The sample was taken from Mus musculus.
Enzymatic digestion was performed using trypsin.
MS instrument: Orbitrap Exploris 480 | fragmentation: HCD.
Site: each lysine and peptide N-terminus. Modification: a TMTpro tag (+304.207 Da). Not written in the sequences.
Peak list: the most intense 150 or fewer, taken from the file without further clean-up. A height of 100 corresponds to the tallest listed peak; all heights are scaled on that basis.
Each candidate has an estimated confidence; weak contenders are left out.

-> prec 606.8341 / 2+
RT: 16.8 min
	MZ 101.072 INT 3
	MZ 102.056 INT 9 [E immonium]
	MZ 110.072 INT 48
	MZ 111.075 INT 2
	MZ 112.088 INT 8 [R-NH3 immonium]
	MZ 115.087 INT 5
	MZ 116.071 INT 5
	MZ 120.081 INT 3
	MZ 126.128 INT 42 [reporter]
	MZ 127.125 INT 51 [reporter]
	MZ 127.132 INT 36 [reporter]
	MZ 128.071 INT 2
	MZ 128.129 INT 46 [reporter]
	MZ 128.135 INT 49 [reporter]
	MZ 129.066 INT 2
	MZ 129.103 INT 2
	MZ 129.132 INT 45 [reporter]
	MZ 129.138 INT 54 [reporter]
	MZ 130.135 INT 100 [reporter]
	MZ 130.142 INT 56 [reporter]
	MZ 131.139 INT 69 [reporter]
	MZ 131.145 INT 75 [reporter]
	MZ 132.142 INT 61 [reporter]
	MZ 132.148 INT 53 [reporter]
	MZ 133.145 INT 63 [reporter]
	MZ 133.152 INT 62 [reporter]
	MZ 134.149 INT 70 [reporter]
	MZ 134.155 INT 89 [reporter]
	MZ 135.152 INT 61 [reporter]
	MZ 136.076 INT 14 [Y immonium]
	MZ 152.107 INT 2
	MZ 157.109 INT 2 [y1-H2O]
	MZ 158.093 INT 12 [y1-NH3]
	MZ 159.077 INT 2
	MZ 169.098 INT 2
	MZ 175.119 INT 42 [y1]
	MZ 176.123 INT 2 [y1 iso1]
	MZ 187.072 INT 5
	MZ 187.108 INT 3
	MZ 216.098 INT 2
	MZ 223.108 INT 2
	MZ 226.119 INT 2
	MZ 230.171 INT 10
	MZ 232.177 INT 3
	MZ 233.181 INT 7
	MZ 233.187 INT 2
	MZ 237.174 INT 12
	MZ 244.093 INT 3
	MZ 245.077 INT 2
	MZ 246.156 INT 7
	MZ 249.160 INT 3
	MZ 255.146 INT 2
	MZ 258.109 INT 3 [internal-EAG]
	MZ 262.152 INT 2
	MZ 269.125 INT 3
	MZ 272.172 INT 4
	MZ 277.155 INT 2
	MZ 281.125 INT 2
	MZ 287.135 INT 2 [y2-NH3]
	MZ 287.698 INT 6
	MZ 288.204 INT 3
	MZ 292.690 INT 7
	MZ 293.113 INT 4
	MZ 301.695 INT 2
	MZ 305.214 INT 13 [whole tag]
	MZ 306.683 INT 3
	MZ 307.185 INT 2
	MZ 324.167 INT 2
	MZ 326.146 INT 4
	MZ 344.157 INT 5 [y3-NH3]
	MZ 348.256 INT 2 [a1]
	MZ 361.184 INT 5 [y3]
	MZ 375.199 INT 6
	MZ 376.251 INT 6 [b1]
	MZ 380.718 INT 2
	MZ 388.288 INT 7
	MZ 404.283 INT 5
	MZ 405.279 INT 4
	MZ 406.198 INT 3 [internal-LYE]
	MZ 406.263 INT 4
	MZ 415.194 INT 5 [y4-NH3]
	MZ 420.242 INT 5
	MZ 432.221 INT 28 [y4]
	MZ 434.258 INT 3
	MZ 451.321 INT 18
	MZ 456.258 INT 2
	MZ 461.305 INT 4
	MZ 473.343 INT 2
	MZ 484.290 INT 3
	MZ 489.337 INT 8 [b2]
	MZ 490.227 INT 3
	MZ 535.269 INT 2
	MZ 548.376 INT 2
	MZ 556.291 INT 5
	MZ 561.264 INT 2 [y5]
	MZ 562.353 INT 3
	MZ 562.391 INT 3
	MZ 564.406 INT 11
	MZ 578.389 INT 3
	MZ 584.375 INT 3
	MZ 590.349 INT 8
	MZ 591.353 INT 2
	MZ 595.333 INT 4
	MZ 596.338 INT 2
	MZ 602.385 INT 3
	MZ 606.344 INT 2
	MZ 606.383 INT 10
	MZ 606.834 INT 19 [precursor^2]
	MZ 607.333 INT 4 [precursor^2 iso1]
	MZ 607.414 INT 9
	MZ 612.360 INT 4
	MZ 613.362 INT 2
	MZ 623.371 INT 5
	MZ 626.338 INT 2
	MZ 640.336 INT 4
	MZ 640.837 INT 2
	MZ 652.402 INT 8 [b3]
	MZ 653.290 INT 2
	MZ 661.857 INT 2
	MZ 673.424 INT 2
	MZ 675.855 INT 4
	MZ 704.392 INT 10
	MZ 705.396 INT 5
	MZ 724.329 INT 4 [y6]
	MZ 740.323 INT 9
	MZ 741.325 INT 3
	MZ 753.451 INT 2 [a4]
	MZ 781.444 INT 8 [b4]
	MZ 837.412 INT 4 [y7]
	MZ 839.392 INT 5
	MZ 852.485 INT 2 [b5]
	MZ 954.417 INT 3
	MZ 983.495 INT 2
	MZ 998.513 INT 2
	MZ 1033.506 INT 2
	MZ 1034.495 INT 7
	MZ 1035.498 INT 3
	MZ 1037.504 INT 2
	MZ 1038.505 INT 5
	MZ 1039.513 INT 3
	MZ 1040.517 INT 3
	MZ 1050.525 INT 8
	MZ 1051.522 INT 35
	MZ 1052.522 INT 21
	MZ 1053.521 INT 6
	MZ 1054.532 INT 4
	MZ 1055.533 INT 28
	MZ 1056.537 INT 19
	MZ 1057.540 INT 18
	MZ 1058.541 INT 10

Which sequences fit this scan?
* ALYEAGER: 99%

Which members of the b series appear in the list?
b1, b2, b3, b4 and b5.